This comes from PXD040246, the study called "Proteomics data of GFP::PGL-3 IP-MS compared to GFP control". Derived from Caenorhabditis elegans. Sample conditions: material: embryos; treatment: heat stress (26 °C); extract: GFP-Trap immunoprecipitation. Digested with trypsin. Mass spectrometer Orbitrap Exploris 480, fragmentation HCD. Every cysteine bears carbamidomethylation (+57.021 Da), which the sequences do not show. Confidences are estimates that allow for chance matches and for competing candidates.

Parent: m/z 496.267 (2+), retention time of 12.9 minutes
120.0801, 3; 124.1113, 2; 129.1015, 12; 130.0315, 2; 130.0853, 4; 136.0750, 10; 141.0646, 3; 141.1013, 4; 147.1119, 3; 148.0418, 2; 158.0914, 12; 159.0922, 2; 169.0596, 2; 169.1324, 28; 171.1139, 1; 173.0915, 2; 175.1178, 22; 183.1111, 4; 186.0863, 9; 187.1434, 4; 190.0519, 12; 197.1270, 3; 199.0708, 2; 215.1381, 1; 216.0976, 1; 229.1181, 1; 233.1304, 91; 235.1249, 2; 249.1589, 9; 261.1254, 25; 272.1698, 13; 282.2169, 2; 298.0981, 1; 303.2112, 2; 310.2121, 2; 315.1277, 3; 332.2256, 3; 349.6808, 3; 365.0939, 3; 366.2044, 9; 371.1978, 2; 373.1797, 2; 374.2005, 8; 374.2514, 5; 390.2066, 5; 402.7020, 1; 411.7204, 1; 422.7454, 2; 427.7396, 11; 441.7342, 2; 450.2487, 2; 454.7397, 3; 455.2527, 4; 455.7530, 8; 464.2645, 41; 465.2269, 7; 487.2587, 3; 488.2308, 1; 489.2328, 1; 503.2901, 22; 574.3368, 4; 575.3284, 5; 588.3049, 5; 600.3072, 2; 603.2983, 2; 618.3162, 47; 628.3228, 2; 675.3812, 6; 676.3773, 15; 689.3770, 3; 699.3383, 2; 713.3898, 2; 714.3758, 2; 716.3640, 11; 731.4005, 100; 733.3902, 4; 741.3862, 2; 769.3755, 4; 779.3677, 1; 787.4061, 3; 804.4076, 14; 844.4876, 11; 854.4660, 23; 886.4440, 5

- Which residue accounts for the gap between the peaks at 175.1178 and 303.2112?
  The residue matching the gap of 128.0934 is lysine (K), residue mass 128.0950.

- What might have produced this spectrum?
  M(+15.99)IIDEAKR
Assignment confidence: near certain

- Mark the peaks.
  - y(1)-NH3, 158.0914
- y(1), 175.1178
- b(2)-CH4SO, 197.1270
- int. ID, 229.1181
- a(2), 233.1304
- b(2), 261.1254
- y(2), 303.2112
- b(3)-CH4SO, 310.2121
- y(6)++, 366.2044
- y(3), 374.2514
- y(7)++, 422.7454
- prec-CH4SO++, 464.2645
- prec-H2O++, 487.2587
- b(4), 489.2328
- y(4), 503.2901
- y(5)-H2O, 600.3072
- y(5), 618.3162
- y(6)-H2O, 713.3898
- y(6)-NH3, 714.3758
- y(6), 731.4005
- y(7), 844.4876

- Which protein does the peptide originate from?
  T-complex protein 1 subunit epsilon (cct-5, P47209), residues 392 to 399.

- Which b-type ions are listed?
  b2 and b4.